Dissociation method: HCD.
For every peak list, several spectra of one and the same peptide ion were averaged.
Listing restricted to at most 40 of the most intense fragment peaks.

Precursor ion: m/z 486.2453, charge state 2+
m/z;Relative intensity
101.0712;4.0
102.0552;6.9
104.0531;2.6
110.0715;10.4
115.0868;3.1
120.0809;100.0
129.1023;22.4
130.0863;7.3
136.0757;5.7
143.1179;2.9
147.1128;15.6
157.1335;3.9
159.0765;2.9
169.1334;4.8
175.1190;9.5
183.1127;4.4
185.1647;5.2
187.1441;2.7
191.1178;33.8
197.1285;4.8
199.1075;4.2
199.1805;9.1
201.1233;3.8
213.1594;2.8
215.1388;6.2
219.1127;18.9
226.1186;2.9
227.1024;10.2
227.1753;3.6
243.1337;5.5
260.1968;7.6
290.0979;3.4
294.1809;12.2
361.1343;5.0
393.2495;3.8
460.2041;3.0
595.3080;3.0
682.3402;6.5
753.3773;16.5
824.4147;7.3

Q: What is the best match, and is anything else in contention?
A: FAASSDVFK, 99%

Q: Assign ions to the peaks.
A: 147.11 [y1]; 294.18 [y2]; 393.25 [y3]; 595.31 [y5]; 682.34 [y6]; 753.38 [y7]; 824.41 [y8]; 219.11 [b2]; 129.10 [y1-H2O]; 130.09 [y1-NH3]; 191.12 [a2]; 159.08 [int(AS)]; 290.10 [int(SSD)]; 361.13 [int(ASSD)]; 120.08 [imm. F]

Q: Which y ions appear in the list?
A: y1, y2, y3, y5, y6, y7 and y8.

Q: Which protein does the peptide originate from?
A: Glycogen debranching enzyme (glgX, P15067), residues 418 to 426.

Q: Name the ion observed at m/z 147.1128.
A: The peak at m/z 147.1128 is y1: the last residue (K), charge 1+.